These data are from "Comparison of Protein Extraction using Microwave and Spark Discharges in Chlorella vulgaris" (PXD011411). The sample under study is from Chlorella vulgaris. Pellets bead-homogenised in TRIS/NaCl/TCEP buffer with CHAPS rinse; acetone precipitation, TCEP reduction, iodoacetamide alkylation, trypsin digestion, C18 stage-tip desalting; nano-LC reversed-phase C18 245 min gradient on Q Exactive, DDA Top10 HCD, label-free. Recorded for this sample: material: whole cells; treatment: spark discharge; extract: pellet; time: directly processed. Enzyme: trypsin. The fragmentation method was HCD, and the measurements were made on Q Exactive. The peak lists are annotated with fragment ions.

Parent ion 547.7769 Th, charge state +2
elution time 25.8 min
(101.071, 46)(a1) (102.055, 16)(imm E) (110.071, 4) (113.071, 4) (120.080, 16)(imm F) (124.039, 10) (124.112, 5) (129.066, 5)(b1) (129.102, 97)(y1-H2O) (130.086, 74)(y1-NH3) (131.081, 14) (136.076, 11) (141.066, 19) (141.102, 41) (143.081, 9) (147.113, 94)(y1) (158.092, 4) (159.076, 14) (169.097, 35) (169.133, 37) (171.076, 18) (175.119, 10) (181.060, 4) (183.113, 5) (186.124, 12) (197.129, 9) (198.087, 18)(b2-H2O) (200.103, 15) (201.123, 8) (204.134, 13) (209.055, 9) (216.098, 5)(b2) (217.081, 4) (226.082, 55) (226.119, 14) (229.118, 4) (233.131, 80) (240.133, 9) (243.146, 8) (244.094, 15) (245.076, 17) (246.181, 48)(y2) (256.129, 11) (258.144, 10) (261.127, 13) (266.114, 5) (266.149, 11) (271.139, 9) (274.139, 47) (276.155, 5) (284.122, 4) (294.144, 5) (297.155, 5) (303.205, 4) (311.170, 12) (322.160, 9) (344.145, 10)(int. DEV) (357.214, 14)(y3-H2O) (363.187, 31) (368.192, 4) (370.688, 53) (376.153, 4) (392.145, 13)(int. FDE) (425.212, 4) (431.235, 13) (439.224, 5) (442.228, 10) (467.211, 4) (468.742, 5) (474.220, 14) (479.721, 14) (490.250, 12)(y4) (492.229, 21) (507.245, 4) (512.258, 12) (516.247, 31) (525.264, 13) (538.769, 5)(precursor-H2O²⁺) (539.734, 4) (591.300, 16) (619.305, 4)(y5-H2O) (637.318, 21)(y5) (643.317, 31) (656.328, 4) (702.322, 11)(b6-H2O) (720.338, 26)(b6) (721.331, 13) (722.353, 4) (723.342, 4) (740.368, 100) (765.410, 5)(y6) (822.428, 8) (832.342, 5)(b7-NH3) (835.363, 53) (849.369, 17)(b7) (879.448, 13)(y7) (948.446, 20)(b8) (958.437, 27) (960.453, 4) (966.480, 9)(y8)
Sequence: (+57.02)-ASNKFDEVK (0.70); or ASNK(+57.02)FDEVK (0.05)
The peaks do not settle the modification site.
Precursor neutral mass: 1093.539 Da